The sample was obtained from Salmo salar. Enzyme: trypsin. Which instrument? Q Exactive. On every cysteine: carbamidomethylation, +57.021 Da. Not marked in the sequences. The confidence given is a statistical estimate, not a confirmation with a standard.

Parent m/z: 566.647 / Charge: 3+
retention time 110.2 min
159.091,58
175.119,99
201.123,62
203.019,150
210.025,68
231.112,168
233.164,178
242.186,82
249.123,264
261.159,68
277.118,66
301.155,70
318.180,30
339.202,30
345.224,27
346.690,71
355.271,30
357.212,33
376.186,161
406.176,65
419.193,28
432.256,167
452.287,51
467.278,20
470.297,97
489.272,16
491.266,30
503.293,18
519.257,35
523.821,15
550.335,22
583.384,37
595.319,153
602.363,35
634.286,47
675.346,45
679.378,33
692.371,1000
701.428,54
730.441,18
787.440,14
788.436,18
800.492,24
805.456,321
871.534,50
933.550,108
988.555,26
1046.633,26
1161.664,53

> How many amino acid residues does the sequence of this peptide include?
Its length is 14 residues.

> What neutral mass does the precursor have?
Take the m/z, subtract 1.00728, multiply what remains by 3, and you get 1696.919 Da.

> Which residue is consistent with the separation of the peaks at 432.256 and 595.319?
Spacing 163.063 -> tyrosine (Y), residue mass 163.063.

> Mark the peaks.
| m/z | ion |
|---|---|
| 175.119 | y1 |
| 233.164 | internal FI-CO |
| 242.186 | internal LK |
| 249.123 | a2 |
| 261.159 | internal FI |
| 277.118 | b2 |
| 345.224 | y3 |
| 346.690 | y6^2 |
| 355.271 | internal LKL |
| 357.212 | internal DLK |
| 376.186 | internal FID |
| 406.176 | b3-H2O |
| 419.193 | internal PYSA |
| 432.256 | y4 |
| 467.278 | y8^2 |
| 470.297 | internal IDLK |
| 489.272 | internal FIDL |
| 519.257 | b4-H2O |
| 523.821 | y9^2 |
| 595.319 | y5 |
| 634.286 | b5-H2O |
| 675.346 | y6-NH3 |
| 692.371 | y6 |
| 787.440 | y7-H2O |
| 788.436 | y7-NH3 |
| 805.456 | y7 |
| 933.550 | y8 |
| 988.555 | b8-H2O |
| 1046.633 | y9 |
| 1161.664 | y10 |

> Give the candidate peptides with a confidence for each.
EFFIDLKLPYSAVR (confidence 0.99)

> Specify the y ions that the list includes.
y1, y3, y4, y5, y6, y7, y8, y9 and y10.

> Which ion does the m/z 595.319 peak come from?
m/z 595.319 corresponds to y5, i.e. the last 5 residues (YSAVR), charge 1+.

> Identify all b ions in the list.
b2.

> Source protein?
Complement C3 (LOC106595495, A0A1S3QRL5), residues 833 to 846 (other genes whose proteins hold it: 2).